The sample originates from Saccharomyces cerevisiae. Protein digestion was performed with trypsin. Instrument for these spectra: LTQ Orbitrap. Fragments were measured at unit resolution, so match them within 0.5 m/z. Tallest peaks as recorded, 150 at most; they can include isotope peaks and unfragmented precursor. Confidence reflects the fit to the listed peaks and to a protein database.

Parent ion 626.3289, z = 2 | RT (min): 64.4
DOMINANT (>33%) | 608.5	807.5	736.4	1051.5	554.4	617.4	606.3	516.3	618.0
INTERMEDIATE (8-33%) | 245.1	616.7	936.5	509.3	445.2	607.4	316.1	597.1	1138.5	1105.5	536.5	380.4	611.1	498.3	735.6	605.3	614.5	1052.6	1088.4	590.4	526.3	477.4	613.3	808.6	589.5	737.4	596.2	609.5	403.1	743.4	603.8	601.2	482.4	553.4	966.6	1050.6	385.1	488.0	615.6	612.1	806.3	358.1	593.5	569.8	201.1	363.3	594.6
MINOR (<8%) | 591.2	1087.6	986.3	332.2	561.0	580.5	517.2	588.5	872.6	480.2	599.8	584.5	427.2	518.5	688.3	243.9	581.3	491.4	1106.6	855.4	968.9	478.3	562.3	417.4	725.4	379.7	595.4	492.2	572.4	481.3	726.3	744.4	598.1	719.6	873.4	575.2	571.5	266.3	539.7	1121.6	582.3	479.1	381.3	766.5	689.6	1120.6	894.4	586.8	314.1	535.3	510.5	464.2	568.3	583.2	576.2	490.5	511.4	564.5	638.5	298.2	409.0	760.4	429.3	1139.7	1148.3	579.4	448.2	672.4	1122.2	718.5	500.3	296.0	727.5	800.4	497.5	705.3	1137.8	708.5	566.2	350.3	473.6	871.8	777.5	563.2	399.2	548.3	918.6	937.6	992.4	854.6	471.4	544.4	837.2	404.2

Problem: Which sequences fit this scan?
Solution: ISDEAINENLK[+6.0201] - 99%

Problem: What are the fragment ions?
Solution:
ion	m/z
y7	807.5
y6	736.4
y9	1051.5
prec-H2O²⁺	617.4
y5-NH3	606.3
b5	516.3
y8	936.5
y4	509.3
b4	445.2
y5-NH3 iso1	607.4
b3	316.1
y10	1138.5
y3	380.4
b5-H2O	498.3
y9 iso1	1052.6
y9²⁺	526.3
y7 iso1	808.6
y6 iso1	737.4
b7	743.4
y10²⁺	569.8
b2	201.1
b5 iso1	517.2
b4-H2O	427.2
b8-NH3	855.4
b7-H2O	725.4
b7 iso1	744.4
y10-NH3	1121.6
y3 iso1	381.3
b3-H2O	298.2
y8 iso1	937.6